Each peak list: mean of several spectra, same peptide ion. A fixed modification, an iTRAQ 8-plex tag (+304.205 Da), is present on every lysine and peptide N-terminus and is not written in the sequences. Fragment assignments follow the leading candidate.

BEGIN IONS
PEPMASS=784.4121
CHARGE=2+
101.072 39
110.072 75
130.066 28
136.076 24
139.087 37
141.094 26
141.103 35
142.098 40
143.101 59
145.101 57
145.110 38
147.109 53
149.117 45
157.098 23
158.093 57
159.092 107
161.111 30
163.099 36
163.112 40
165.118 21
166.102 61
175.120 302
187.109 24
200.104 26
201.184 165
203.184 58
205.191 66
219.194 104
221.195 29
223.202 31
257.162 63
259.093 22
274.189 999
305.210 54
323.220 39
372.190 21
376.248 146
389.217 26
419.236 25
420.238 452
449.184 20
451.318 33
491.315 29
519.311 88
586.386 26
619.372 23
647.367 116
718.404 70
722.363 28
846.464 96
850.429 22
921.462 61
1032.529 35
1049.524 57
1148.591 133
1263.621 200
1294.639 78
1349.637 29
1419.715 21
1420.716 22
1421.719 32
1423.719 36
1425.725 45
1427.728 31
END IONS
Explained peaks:
- 101.072: immonium Q
- 158.093: y1-NH3
- 159.092: immonium W
- 175.120: y1
- 200.104: int. QA
- 257.162: y2-NH3
- 274.189: y2
- 305.210: tag ion
- 372.190: y3-NH3
- 389.217: y3
- 420.238: b1
- 449.184: int. WFD
- 491.315: a2
- 519.311: b2
- 619.372: a3
- 647.367: b3
- 718.404: b4
- 722.363: y5
- 846.464: b5
- 850.429: y6
- 921.462: y7
- 1032.529: b6
- 1049.524: y8
- 1148.591: y9
- 1294.639: b8
First choice: DVQAQWFDVR (99%)
Modifications: only the fixed ones
Chemical formula: C64[13C]7H106N19[15N]O20
Calculated mass: 1566.8097 Da
Share of listed intensity explained: 61%
Bond coverage: 9 of 9
Taxon: Escherichia coli

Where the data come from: Taxon: Escherichia coli. The fragments were produced by HCD.